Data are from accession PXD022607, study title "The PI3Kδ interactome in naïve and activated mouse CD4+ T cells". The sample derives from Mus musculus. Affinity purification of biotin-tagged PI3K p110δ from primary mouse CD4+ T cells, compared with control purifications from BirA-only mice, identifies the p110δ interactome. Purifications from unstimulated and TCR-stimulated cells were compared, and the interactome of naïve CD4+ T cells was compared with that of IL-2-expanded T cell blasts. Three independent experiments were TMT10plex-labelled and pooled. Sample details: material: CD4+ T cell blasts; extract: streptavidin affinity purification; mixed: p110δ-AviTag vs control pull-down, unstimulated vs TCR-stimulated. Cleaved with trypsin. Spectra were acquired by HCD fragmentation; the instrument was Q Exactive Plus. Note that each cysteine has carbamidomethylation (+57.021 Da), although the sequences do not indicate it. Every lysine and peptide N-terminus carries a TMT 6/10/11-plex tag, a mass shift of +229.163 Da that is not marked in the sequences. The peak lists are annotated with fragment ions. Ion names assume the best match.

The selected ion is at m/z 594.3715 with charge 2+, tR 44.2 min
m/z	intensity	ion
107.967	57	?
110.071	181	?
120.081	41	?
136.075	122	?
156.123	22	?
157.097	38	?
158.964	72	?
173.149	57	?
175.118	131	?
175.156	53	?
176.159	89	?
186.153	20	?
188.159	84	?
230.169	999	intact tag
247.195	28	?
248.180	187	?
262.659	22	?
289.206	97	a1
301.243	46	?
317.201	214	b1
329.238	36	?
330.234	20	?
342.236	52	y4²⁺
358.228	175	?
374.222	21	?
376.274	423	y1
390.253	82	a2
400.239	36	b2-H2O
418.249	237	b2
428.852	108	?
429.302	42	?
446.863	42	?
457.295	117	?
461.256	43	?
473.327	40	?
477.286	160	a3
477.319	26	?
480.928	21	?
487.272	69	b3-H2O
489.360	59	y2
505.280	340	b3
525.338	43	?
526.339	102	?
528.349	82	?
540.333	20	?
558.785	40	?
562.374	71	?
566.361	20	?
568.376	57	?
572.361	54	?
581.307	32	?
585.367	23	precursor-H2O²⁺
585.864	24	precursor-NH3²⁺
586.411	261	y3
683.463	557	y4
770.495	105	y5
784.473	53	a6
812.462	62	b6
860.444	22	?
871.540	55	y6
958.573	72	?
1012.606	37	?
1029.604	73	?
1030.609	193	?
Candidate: STSPPLK [very strong]
PTMs: only the fixed ones; Intensity explained: 58%; Cleavages seen: 6 of 6; Neutral mass: 1186.728 Da; Order not shown by the fragments: none